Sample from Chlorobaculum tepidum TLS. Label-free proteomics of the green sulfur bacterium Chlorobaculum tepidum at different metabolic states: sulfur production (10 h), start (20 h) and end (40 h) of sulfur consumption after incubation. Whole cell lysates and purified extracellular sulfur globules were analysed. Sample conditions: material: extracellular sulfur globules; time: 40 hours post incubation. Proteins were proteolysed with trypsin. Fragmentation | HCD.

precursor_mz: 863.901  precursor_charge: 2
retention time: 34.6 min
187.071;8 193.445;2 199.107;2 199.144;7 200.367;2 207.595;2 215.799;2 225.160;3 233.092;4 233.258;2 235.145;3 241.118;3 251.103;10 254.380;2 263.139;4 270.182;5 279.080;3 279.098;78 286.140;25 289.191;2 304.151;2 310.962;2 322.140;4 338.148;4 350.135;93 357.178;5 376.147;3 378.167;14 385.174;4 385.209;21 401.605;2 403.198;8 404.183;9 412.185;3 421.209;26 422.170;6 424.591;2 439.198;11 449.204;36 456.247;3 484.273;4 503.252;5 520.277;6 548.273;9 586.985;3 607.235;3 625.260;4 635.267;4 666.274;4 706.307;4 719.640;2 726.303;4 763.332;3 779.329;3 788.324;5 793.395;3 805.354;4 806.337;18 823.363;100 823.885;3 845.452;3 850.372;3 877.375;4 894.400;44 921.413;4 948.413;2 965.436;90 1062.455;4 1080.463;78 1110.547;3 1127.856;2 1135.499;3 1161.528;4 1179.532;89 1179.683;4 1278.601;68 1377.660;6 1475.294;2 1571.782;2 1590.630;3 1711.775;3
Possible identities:
- YDAVVVDAAPTGETM[Dioxidation]R - 85%
Modifications: dioxidation on M15; Share of listed intensity explained: 85%; Bonds covered: 12 of 15; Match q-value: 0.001; Observed mass: 1725.787 Da; Residues the ladder does not order: Y1-D2, G12-E13, M15-R16
What each peak is:
mz,ion
187.071,DA internal
199.107,PT internal
199.144,VV internal
251.103,a2
270.182,AVV internal
279.098,b2
286.140,DAV internal
322.140,a3
338.148,y2
350.135,b3
357.178,VDAA internal
385.174,PTGE internal
385.209,DAVV internal
421.209,a4
422.170,y3-NH3
439.198,y3
449.204,b4
520.277,a5
548.273,b5
625.260,y5
726.303,y6
805.354,y7-H2O
806.337,y7-NH3
823.363,y7
877.375,y8-NH3
894.400,y8
948.413,y9-NH3
965.436,y9
1062.455,y10-H2O
1080.463,y10
1161.528,y11-H2O
1179.532,y11
1278.601,y12
1377.660,y13